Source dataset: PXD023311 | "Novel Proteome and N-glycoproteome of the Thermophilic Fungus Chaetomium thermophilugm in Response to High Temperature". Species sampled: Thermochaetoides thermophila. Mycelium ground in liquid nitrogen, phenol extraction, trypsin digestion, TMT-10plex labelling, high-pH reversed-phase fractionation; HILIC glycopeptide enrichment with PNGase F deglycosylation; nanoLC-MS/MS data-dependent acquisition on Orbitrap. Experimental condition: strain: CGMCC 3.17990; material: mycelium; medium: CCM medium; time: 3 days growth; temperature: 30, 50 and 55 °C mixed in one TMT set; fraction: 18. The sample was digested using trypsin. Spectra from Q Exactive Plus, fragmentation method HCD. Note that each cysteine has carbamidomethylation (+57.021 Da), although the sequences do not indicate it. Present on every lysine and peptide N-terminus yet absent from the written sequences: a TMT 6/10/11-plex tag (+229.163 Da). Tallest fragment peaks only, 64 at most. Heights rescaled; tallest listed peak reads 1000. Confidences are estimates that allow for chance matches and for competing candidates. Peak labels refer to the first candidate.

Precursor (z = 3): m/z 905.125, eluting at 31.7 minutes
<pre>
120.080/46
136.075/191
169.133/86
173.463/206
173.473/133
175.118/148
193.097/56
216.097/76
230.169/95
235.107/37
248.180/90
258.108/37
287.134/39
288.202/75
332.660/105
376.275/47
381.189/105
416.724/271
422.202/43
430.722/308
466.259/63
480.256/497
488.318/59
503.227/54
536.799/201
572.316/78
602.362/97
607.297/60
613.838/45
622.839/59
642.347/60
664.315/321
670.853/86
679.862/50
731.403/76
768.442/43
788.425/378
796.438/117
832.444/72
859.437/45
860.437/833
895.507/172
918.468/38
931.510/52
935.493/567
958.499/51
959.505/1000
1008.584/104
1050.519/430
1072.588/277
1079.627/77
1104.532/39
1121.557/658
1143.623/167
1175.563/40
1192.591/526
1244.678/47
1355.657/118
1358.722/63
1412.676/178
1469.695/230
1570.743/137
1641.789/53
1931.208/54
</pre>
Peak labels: 175.12 y1, 288.20 y2, 488.32 y4, 602.36 y5, 731.40 y6, 788.43 y7, 935.49 y8, 1050.52 y9, 1121.56 y10, 1192.59 y11, 1355.66 y12, 1412.68 y13, 1469.70 y14, 1570.74 y15, 1641.79 y16, 607.30 b3, 664.32 b4, 860.44 b6, 959.51 b7, 1072.59 b8, 1143.62 b9, 1244.68 b10, 1358.72 b12, 918.47 y8-17, 1104.53 y10-17, 1175.56 y11-17, 796.44 b6-64, 895.51 b7-64, 1008.58 b8-64, 1079.63 b9-64, 832.44 a6, 931.51 a7, 216.10 internal TGG, 235.11 internal YA, 258.11 internal AAD, 287.13 internal ATGG, 120.08 immonium F, 136.08 immonium Y, 230.17 tag ion
Peptide matches:
- TM[Oxidation]EGPVVLATGGYAADFGENSLLR	confident, 99%
Modified residues: oxidation on M2 | Molecular formula: C116[13C]4H190N29[15N]O39S | Monoisotopic mass: 2712.3632 Da | Protein match: fumarate reductase (NADH) (CTHT_0054940, G0SBV6) | Observed mass: 2712.353 Da